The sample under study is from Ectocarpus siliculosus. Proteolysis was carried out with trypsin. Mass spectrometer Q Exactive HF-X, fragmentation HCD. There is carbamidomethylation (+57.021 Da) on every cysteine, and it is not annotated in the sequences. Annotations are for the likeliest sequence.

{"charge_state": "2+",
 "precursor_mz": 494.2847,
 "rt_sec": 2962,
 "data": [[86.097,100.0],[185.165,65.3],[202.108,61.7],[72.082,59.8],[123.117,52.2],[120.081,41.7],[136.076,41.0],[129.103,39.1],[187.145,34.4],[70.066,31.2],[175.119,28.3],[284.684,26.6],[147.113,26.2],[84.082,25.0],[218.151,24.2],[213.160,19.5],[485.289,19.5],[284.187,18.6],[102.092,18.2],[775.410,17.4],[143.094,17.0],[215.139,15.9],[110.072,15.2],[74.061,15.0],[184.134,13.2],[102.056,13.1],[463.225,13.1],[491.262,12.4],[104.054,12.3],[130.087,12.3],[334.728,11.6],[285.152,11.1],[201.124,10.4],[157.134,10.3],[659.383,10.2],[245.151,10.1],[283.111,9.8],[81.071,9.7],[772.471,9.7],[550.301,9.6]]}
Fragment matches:
147.113 y1
218.151 y2
491.262 y4
775.410 y7
213.160 b2
129.103 y1-H2O
130.087 y1-NH3
201.124 y2-NH3
185.165 a2
72.082 Imm-V
84.082 Imm-K-NH3
86.097 Imm-L/I
Likeliest peptide: VLNAVSWAK
Probability: 0.99
Bond coverage: 4 of 8 | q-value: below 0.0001 | Precursor neutral mass: 986.555 Da | Residues whose order the peaks leave open: V1-L2, N3-V5, S6-W7